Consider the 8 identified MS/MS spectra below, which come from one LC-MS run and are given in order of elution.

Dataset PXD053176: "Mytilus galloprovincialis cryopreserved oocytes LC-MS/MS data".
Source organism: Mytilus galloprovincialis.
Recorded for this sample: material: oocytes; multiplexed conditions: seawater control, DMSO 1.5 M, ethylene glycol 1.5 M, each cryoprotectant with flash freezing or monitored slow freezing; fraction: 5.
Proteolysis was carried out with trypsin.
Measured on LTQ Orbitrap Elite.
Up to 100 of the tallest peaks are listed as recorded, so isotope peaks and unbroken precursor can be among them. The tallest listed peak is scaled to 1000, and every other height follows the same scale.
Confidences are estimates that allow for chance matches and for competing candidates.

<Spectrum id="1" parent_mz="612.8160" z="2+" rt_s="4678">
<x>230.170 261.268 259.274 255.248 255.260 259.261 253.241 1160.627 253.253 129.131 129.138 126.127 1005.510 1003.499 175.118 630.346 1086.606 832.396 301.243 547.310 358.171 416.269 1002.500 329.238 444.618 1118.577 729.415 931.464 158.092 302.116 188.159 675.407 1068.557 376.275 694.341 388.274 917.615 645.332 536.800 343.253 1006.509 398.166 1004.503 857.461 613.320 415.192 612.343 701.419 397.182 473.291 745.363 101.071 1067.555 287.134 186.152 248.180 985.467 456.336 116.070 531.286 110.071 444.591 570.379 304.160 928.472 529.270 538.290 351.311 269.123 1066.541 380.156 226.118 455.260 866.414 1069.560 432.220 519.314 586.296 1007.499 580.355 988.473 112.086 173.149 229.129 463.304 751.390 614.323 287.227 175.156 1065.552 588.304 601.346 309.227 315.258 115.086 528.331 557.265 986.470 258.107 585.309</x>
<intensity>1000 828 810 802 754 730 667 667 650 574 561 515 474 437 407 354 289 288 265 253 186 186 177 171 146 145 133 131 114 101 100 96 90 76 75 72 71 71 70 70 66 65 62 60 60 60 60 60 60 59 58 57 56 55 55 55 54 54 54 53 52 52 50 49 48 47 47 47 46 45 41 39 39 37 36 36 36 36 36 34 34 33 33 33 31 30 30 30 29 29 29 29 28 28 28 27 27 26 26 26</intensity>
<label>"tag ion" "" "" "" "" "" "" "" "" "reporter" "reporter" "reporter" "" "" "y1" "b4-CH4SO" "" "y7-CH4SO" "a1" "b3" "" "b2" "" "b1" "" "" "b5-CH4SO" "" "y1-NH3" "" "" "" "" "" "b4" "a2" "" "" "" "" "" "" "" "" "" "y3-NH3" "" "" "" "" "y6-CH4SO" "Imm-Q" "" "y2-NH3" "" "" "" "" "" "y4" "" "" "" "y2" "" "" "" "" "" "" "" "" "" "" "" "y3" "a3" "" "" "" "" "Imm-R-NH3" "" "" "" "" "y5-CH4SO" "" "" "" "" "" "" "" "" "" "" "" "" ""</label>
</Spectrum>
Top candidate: [TMT6plex]-VSMM[Oxidation]VQER, 90%
Calculated monoisotopic mass: 1223.6205 Da; Observed mass: 1223.617 Da

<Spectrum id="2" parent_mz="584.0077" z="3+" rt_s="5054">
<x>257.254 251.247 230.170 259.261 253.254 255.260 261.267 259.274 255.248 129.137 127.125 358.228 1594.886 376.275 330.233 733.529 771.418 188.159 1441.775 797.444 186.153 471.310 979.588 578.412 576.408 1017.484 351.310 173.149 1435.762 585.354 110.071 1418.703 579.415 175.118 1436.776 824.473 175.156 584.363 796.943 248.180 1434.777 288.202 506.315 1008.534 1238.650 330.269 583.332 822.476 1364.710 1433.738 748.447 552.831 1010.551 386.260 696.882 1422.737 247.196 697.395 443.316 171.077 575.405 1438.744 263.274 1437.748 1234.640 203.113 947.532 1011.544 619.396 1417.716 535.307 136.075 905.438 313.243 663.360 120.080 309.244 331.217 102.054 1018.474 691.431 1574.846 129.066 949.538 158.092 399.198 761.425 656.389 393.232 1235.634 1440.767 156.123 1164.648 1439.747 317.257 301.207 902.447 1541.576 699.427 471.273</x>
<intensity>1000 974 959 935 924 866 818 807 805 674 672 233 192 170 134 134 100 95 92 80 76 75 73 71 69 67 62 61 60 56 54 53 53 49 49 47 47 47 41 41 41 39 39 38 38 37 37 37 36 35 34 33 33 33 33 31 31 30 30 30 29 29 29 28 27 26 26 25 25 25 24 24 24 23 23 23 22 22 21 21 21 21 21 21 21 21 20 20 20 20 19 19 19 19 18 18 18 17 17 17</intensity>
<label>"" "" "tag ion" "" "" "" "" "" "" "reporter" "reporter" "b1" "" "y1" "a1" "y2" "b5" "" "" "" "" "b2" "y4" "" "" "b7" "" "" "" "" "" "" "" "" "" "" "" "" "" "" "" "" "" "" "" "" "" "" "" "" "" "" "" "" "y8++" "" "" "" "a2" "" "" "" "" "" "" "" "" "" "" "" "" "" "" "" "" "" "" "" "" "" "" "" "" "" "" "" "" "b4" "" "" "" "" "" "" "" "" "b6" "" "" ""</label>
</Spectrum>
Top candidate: [TMT6plex]-QLNADMDK[TMT6plex]K[TMT6plex], 90%
Calculated monoisotopic mass: 1749.0063 Da; Observed mass: 1749.001 Da

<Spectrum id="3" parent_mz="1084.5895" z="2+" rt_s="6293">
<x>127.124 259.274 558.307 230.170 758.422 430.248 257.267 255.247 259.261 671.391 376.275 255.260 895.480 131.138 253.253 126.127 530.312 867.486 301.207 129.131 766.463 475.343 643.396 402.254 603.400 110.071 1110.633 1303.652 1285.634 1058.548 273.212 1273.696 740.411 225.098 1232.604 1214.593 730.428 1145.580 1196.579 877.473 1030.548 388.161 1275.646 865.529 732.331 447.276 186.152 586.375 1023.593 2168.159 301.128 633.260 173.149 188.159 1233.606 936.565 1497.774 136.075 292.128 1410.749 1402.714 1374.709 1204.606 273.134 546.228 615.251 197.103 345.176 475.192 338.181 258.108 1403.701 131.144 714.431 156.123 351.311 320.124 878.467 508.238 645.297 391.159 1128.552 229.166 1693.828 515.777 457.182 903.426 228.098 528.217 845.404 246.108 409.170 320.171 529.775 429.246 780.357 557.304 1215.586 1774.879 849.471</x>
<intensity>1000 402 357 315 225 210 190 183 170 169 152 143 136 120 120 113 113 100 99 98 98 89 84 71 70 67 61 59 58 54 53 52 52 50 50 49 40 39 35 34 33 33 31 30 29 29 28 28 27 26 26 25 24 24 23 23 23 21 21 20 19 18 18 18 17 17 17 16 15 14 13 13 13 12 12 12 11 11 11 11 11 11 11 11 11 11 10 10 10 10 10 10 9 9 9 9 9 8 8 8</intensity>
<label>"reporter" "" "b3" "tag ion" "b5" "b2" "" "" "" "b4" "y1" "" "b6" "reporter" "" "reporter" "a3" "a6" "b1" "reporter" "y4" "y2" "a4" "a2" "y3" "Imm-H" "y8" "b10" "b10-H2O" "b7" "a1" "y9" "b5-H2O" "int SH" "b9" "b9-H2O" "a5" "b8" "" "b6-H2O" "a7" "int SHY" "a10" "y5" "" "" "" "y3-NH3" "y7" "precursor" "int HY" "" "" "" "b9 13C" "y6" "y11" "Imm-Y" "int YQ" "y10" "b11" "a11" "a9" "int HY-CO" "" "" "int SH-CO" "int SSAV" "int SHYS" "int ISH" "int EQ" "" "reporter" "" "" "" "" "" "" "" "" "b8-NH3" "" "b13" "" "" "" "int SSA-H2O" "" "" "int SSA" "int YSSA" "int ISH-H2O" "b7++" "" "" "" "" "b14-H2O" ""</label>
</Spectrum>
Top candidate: [TMT6plex]-AEQISHYSSAVYQVK[TMT6plex], 99%
Calculated monoisotopic mass: 2167.1679 Da; Observed mass: 2167.164 Da

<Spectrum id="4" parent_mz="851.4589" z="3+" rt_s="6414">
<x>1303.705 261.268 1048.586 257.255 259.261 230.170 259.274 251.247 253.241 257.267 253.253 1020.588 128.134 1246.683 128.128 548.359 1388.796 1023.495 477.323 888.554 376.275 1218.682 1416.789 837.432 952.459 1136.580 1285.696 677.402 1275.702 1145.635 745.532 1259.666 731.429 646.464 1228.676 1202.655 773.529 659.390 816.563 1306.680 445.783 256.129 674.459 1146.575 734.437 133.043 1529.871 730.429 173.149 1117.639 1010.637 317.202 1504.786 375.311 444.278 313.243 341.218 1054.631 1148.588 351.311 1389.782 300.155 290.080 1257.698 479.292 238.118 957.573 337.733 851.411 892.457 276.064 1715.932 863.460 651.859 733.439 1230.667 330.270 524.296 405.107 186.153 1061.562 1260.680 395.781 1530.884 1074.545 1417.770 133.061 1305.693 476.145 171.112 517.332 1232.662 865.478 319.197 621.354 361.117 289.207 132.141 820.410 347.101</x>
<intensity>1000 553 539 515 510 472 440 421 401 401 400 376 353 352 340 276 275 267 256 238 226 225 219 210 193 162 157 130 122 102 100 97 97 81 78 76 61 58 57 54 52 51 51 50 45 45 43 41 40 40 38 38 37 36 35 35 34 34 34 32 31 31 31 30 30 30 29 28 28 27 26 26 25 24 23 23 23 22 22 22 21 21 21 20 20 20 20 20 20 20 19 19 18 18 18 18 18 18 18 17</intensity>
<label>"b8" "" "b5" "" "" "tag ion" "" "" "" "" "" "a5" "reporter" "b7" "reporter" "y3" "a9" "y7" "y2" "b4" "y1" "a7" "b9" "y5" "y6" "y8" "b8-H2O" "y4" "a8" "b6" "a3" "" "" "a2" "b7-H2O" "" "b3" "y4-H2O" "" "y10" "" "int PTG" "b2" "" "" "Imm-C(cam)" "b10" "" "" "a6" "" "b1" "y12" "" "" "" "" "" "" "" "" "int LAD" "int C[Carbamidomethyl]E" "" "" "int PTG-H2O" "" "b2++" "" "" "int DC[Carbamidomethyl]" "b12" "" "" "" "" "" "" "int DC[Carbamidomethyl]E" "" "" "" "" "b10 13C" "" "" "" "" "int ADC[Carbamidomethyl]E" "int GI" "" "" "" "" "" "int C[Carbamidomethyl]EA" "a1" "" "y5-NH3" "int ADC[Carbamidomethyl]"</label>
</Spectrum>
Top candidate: [TMT6plex]-SK[TMT6plex]VDC[Carbamidomethyl]PTGILADC[Carbamidomethyl]EATK[TMT6plex], 99%
Calculated monoisotopic mass: 2551.3594 Da; Observed mass: 2551.355 Da

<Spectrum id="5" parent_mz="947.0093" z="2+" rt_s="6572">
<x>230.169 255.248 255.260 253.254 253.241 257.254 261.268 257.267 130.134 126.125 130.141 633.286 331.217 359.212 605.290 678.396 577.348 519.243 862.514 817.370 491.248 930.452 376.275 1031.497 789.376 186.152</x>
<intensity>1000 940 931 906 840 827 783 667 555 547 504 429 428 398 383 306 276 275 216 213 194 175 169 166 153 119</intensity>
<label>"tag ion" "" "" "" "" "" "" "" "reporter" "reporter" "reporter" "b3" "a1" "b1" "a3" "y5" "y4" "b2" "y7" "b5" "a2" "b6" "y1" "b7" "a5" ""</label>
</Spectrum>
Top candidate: [TMT6plex]-EC[Carbamidomethyl]NPSLTAITGGSK[TMT6plex], 99%
Calculated monoisotopic mass: 1892.0079 Da; Observed mass: 1892.004 Da

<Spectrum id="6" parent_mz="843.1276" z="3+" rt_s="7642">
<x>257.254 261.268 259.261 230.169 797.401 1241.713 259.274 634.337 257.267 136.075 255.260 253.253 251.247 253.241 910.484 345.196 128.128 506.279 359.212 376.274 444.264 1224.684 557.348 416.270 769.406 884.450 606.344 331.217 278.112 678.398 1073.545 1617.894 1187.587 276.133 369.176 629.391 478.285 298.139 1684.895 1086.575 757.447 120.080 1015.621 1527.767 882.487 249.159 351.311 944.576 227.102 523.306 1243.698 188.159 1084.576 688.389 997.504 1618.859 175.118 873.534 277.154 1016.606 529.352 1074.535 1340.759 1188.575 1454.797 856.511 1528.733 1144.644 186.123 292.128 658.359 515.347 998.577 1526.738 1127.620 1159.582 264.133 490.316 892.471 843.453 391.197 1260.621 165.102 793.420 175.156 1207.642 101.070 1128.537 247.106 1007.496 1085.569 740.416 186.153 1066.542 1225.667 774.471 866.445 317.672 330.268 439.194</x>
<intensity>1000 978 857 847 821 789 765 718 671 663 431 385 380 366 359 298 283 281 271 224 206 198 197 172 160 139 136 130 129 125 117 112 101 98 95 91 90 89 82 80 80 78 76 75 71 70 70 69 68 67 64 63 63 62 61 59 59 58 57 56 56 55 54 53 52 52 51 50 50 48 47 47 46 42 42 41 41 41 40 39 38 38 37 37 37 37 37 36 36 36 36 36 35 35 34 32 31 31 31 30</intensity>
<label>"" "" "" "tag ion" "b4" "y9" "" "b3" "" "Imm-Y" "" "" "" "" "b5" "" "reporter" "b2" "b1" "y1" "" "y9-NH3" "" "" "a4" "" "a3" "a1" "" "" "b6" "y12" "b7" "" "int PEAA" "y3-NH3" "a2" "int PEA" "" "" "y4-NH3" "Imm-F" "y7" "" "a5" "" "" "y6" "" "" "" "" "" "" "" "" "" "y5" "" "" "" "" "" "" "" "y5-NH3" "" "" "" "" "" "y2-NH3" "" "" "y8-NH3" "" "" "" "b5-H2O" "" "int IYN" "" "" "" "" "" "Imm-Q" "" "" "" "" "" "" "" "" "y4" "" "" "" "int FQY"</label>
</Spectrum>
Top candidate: [TMT6plex]-EFQYIYNVPEAAVQNRK[TMT6plex], 99%
Calculated monoisotopic mass: 2526.3637 Da; Observed mass: 2526.361 Da

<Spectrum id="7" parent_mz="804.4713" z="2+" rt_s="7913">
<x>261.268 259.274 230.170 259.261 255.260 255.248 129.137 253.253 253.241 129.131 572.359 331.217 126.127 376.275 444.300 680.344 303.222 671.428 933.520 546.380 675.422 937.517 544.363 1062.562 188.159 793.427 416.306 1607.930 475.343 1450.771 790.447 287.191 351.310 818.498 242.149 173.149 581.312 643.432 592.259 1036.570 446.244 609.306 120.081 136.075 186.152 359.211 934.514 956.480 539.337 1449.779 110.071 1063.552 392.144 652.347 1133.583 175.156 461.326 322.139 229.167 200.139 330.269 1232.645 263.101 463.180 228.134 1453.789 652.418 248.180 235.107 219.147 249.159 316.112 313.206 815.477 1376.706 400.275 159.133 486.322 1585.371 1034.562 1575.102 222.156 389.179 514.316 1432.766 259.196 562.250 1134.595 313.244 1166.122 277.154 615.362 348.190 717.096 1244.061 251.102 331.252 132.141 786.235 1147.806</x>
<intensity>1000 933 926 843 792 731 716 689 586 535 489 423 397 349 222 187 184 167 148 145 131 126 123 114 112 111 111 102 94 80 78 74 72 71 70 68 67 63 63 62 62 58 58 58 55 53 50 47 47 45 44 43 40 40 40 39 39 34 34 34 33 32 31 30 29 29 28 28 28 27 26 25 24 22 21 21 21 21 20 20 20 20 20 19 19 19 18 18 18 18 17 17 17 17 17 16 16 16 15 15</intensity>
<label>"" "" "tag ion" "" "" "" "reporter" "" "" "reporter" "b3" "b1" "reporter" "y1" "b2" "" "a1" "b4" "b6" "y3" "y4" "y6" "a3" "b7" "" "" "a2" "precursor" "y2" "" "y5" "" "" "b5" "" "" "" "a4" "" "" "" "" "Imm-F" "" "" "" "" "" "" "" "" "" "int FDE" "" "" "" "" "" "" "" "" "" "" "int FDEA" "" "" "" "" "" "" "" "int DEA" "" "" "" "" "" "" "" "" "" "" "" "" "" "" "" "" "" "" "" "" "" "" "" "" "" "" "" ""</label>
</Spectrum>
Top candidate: [TMT6plex]-TLQVFDEAVK[TMT6plex], 99%
Calculated monoisotopic mass: 1606.9336 Da; Observed mass: 1606.928 Da
Probable second peptide in the scan: [TMT6plex]-ESYAIYIYK[TMT6plex] [z=2] - b2 446.24, y2 539.34, b3 609.31, y3 652.42, b4 680.34, b5 793.43, b8 1232.65

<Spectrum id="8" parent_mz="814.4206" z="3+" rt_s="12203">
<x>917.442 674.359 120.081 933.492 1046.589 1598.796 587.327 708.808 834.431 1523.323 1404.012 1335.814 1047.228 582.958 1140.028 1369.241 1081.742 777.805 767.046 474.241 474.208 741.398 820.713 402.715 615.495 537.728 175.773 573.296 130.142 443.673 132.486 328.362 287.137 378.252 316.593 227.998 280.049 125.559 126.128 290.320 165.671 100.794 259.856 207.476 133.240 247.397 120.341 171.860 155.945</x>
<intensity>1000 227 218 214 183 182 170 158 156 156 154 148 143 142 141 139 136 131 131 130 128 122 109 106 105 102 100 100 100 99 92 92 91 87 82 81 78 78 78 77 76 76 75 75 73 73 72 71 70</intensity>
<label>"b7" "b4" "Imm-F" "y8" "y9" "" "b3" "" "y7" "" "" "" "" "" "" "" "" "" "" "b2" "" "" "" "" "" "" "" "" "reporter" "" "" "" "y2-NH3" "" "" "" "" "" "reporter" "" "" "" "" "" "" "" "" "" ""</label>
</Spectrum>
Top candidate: [TMT6plex]-DEISAGDLMSFLVSTQTIER, 90%
Calculated monoisotopic mass: 2440.2358 Da; Observed mass: 2440.240 Da